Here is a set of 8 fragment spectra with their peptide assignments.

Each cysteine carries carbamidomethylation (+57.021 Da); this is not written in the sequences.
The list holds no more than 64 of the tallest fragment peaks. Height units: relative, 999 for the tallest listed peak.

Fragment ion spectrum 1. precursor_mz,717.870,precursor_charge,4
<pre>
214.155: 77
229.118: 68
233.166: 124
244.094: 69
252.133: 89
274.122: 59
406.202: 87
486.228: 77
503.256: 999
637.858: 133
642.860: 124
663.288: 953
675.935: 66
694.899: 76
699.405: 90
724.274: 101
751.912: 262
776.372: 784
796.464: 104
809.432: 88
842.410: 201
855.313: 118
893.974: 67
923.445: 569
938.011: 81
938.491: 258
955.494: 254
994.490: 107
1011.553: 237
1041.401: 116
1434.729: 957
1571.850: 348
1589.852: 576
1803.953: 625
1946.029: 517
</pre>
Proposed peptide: LEKEVGTPHGIILDSVDAAFICPGSSR 0.90
Calculated monoisotopic mass: 2867.4487 Da; Order not fixed by the main ion series: L1-I12, L13-D14, V16-D17, G24-R27
Peak annotations: 406.202 y4; 503.256 y5; 252.133 y5++; 663.288 y6; 776.372 y7; 923.445 y8; 994.490 y9; 637.858 b12++; 751.912 b14++; 1589.852 b15; 1803.953 b17; 938.011 b18++; 1946.029 b19; 486.228 y5-NH3; 1571.850 b15-H2O; 893.974 b17-NH3++; 1434.729 prec++; 229.118 int. EV; 274.122 int. IC

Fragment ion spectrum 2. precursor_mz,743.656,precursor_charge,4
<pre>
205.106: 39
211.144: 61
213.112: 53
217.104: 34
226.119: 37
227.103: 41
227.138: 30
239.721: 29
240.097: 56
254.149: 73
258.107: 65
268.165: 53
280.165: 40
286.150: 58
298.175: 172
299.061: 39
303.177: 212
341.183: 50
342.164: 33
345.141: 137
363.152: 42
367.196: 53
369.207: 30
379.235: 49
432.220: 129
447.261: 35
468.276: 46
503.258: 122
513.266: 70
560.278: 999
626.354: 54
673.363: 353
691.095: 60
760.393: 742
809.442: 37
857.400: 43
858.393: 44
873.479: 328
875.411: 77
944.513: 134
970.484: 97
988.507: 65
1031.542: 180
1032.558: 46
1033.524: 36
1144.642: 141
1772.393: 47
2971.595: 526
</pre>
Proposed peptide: SSTSPTTNVLLSPLSVATALSALSLGAEQR 0.90
Calculated monoisotopic mass: 2970.5873 Da; Order not fixed by the main ion series: S1-S4, P5-V9, L10-A19, Q29-R30
Peak annotations: 303.177 y2; 432.220 y3; 503.258 y4; 560.278 y5; 673.363 y6; 760.393 y7; 873.479 y8; 944.513 y9; 1031.542 y10; 1144.642 y11; 363.152 b4; 875.411 b9; 286.150 y2-NH3; 258.107 b3-H2O; 345.141 b4-H2O; 857.400 b9-H2O; 858.393 b9-NH3; 970.484 b10-H2O; 2971.595 prec; 211.144 int. PL; 280.165 int. LSP-H2O; 298.175 int. LSP; 513.266 int. PTTNV; 626.354 int. PTTNVL

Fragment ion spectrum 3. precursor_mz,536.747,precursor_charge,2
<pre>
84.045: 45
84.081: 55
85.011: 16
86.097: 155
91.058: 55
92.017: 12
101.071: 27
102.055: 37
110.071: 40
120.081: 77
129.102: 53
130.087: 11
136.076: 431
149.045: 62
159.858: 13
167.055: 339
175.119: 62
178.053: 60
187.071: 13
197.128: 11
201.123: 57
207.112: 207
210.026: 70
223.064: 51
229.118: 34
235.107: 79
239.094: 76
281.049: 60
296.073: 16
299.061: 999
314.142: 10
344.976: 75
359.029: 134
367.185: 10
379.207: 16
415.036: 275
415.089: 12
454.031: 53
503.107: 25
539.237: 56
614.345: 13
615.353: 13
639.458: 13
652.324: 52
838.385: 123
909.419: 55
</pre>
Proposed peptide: YAGEICGFR 0.99
Calculated monoisotopic mass: 1071.4808 Da; Order not fixed by the main ion series: G3-E4, G7-F8
Peak annotations: 175.119 y1; 379.207 y3; 539.237 y4; 652.324 y5; 838.385 y7; 909.419 y8; 235.107 b2; 207.112 a2; 84.045 imm. E-H2O; 86.097 imm. L/I; 102.055 imm. E; 120.081 imm. F; 136.076 imm. Y

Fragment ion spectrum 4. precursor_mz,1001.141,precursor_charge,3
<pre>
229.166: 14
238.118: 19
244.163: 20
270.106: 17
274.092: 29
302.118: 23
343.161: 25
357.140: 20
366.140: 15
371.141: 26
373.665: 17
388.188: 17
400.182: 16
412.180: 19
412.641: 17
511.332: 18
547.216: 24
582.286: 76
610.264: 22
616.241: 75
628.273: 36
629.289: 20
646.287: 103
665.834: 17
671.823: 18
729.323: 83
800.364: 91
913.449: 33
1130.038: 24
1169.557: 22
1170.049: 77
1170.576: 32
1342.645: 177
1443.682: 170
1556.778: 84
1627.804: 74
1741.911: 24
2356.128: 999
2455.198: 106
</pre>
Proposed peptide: M[Oxidation]GPSSAVPGDSMQLAITGGNEEGFFTTRK 0.90
Calculated monoisotopic mass: 3000.3957 Da; Order not fixed by the main ion series: M1-P3, S4-A6, D10-L14, G18-K29
Peak annotations: 1342.645 y12; 671.823 y12++; 1443.682 y13; 1556.778 y14; 1627.804 y15; 1130.038 y21++; 2356.128 y22; 2455.198 y23; 302.118 b3; 547.216 b6; 646.287 b7; 800.364 b9; 1169.557 y22-H2O++; 1170.049 y22-NH3++; 238.118 b3-CH4SO; 371.141 b4-H2O; 412.180 b5-CH4SO; 582.286 b7-CH4SO; 628.273 b7-H2O; 343.161 int. PSSA; 357.140 int. PGDS; 616.241 int. PGDSMQ

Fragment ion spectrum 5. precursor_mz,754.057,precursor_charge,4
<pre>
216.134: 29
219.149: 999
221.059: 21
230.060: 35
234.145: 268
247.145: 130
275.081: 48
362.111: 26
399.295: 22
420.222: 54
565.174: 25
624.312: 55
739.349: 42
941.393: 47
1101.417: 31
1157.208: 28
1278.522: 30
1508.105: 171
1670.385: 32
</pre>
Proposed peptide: FVCNSGYKIEGDEEM[Oxidation]HCSDDGFWSK 0.90
Calculated monoisotopic mass: 3012.2001 Da; Order not fixed by the main ion series: F1-V2, C3-H16, S18-D19, G21-F22, S24-K25
Peak annotations: 234.145 y2; 420.222 y3; 624.312 y5; 739.349 y6; 941.393 y8; 1101.417 y9; 247.145 b2; 216.134 y2-H2O; 219.149 a2; 275.081 int. CN; 362.111 int. CNS

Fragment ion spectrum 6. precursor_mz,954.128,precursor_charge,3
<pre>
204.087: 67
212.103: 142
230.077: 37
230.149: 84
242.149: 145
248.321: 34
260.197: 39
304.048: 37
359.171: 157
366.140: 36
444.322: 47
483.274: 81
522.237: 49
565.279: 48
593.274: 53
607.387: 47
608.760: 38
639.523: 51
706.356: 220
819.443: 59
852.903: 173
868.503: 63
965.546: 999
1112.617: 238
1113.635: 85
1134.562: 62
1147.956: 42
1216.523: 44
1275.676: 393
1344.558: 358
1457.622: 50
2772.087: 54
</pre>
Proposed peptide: TKTYSEDNFEELQYFPNFYALLK 0.90
Calculated monoisotopic mass: 2859.3643 Da; Order not fixed by the main ion series: T1-K2, T3-E11, N17-F18, A20-L21, L22-K23
Peak annotations: 260.197 y2; 444.322 y4; 607.387 y5; 868.503 y7; 965.546 y8; 483.274 y8++; 1112.617 y9; 1275.676 y10; 230.149 b2; 1344.558 b11; 1457.622 b12; 212.103 int. PN; 230.077 int. DN; 242.149 int. LQ; 359.171 int. FPN; 522.237 int. YFPN; 593.274 int. PNFYA; 706.356 int. PNFYAL

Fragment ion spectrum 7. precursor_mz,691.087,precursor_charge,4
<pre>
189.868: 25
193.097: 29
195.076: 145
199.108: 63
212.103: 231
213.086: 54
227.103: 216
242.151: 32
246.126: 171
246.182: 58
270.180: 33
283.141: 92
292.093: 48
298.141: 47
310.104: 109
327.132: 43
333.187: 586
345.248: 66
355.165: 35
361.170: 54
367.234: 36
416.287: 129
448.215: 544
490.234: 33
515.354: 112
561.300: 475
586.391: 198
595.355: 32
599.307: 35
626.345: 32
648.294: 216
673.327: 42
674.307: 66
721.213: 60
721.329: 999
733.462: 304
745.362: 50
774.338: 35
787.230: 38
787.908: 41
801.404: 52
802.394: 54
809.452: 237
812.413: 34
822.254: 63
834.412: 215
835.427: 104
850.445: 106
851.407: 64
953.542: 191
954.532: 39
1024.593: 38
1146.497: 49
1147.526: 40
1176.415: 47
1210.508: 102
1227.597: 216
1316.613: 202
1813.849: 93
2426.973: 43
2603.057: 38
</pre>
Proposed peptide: NPDPWAKNLNEKDYELLCLDGTR 0.90
Calculated monoisotopic mass: 2760.3177 Da; Order not fixed by the main ion series: N1-P2, P4-L16, G21-R23
Peak annotations: 333.187 y3; 448.215 y4; 561.300 y5; 721.329 y6; 361.170 y6++; 834.412 y7; 812.413 y20+++; 212.103 b2; 327.132 b3; 195.076 b2-NH3; 310.104 b3-NH3; 213.086 int. PD

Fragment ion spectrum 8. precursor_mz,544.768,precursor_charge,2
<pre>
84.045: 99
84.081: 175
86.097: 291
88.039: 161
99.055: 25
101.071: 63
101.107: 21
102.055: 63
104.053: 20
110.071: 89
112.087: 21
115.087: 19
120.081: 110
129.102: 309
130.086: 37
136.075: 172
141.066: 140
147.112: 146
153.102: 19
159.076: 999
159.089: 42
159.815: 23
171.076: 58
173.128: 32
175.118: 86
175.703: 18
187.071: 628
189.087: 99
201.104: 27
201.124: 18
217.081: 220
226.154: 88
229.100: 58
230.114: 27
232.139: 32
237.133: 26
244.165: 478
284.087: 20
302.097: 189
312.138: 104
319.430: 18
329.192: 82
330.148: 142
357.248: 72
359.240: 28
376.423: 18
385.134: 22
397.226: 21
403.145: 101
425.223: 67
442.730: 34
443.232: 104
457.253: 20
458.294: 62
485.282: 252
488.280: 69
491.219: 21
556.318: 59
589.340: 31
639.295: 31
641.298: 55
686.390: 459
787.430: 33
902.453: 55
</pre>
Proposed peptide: DADTPMTLPK 0.99
Calculated monoisotopic mass: 1087.5220 Da; Order not fixed by the main ion series: D1-A2
Peak annotations: 147.112 y1; 244.165 y2; 357.248 y3; 458.294 y4; 589.340 y5; 686.390 y6; 787.430 y7; 187.071 b2; 302.097 b3; 403.145 b4; 129.102 y1-H2O; 130.086 y1-NH3; 226.154 y2-H2O; 442.730 y8-H2O++; 284.087 b3-H2O; 385.134 b4-H2O; 88.039 a1; 159.076 a2; 189.087 int. DT-CO; 201.104 int. PM-CO; 217.081 int. DT; 229.100 int. PM; 312.138 int. TPM-H2O; 330.148 int. TPM; 443.232 int. PMTL; 84.081 imm. K-NH3; 86.097 imm. L/I; 101.107 imm. K; 104.053 imm. M

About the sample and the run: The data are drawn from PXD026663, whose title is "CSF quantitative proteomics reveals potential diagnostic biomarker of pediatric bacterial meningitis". Origin (species): Homo sapiens. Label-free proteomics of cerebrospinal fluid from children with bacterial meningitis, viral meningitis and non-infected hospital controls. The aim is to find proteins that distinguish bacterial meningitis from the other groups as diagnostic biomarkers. Digestion enzyme: trypsin. Instrument | Q Exactive. Peaks come from MaxQuant's processed lists, in which most multiply charged fragments are given as 1+.